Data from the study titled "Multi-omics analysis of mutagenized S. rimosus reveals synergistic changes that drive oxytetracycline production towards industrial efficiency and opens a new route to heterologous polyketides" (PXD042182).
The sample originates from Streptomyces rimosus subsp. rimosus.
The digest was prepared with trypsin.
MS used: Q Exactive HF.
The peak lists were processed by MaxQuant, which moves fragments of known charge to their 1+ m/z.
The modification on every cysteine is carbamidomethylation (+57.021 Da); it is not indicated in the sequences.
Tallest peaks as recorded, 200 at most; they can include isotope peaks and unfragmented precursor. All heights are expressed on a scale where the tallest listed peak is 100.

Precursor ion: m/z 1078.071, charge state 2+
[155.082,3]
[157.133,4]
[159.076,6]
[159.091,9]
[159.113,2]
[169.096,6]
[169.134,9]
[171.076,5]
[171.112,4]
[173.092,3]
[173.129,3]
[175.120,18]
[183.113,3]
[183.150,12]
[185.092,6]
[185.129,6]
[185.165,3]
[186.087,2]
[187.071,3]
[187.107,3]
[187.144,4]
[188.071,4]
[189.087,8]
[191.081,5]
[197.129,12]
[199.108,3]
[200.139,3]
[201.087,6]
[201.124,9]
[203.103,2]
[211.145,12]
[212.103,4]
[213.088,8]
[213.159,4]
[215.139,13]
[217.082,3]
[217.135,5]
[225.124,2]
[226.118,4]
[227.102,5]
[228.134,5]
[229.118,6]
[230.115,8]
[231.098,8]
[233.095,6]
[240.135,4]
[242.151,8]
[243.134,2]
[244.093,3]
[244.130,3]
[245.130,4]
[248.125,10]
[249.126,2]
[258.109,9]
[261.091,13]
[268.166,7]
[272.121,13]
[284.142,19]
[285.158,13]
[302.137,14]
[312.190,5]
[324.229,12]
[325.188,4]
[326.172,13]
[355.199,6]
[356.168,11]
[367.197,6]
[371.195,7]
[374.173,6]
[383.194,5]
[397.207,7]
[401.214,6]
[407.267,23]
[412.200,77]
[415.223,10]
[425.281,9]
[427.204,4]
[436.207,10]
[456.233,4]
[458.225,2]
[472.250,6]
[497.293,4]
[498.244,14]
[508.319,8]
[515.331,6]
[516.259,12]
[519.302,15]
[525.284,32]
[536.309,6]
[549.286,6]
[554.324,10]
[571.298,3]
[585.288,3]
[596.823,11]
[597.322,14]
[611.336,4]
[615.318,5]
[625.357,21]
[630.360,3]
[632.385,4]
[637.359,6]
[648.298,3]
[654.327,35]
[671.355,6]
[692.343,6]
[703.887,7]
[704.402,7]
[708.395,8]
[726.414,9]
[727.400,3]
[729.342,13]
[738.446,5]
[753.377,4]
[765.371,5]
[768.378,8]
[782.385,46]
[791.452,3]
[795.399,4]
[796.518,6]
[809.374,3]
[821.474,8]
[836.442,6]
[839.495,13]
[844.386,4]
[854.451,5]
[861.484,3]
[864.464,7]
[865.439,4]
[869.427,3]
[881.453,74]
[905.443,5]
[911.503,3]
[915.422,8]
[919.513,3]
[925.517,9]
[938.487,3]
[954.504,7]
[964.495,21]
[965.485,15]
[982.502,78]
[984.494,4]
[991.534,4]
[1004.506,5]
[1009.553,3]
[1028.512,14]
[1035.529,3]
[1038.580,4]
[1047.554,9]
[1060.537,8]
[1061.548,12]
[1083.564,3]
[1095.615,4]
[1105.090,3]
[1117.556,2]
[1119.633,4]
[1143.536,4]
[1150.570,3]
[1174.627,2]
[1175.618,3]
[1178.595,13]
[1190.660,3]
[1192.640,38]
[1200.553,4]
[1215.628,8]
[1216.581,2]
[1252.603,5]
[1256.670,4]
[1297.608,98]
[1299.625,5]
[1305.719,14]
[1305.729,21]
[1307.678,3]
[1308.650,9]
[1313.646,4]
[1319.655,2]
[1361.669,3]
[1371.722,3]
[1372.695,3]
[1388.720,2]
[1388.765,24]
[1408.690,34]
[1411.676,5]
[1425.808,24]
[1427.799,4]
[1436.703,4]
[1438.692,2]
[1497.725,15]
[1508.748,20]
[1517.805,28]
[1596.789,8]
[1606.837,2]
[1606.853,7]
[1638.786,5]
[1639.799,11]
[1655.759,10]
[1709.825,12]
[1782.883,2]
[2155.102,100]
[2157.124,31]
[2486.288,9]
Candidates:
1. PWQIEQVTPILTEALTSTGA, secure
PTMs: none
Calculated mass: 2154.1208 Da
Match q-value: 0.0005
Protein: Ribonuclease D (rnd, A0ABY3YY43)
Location: 405-424
Measured neutral mass: 2154.127 Da
Residues whose order the peaks leave open: P1-W2, P9-I10, T12-A14, T16-S17, T18-A20
Identified fragments: [(159.091, "W immonium"), (230.115, "y3-H2O+"), (248.125, "y3+"), (249.126, "y3+ 13C"), (284.142, "b2+"), (302.137, "internal TEA"), (312.190, "internal TPI"), (324.229, "internal PIL"), (371.195, "internal QIE"), (412.200, "b3+"), (415.223, "internal LTEA"), (436.207, "y5+"), (458.225, "internal EQVT"), (525.284, "b4+"), (549.286, "y6+"), (554.324, "internal PILTE"), (625.357, "internal PILTEA"), (654.327, "b5+"), (782.385, "b6+"), (881.453, "b7+"), (954.504, "a8+"), (964.495, "b8-H2O+"), (965.485, "b8-NH3+"), (982.502, "b8+"), (1061.548, "b9-H2O+"), (1174.627, "b10-H2O+"), (1175.618, "b10-NH3+"), (1192.640, "b10+"), (1256.670, "y13-H2O+"), (1305.719, "b11+"), (1388.765, "b12-H2O+"), (1517.805, "b13-H2O+"), (1606.853, "b14+")]